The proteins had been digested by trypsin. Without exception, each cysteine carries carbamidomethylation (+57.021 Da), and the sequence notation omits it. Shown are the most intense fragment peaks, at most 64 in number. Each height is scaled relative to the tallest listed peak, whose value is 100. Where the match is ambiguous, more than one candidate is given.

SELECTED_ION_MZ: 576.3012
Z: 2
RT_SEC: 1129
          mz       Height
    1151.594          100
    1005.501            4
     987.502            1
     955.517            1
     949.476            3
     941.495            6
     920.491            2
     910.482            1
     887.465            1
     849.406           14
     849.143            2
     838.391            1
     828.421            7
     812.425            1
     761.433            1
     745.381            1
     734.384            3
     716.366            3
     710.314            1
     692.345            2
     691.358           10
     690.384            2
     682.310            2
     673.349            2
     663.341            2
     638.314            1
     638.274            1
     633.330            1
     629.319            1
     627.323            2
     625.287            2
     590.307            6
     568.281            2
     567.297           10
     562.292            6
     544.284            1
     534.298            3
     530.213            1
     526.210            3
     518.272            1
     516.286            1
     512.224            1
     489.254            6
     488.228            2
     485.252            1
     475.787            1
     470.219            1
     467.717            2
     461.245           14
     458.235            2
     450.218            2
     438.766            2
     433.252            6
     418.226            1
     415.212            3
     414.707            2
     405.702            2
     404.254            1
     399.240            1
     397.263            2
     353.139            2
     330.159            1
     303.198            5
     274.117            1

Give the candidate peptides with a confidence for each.
[Gln->pyro-Glu]-QVIHTTADVGK 99%

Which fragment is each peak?
y3: 303.198
y8-H2O^2: 405.702
y8^2: 414.707
y4: 418.226
a4: 433.252
b4: 461.245
y5: 489.254
a5: 534.298
b5-H2O: 544.284
b5: 562.292
p-H2O^2: 567.297
y6: 590.307
b6: 663.341
y7-H2O: 673.349
y7: 691.358
b7-H2O: 716.366
b7: 734.384
y8: 828.421
b8: 849.406
y9: 941.495
b10-H2O: 987.502
b10: 1005.501
p: 1151.594

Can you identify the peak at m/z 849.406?
The peak at m/z 849.406 is the ion b8, which here means the first 8 residues (QVIHTTAD), charge 1+.

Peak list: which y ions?
y3, y4, y5, y6, y7, y8 and y9.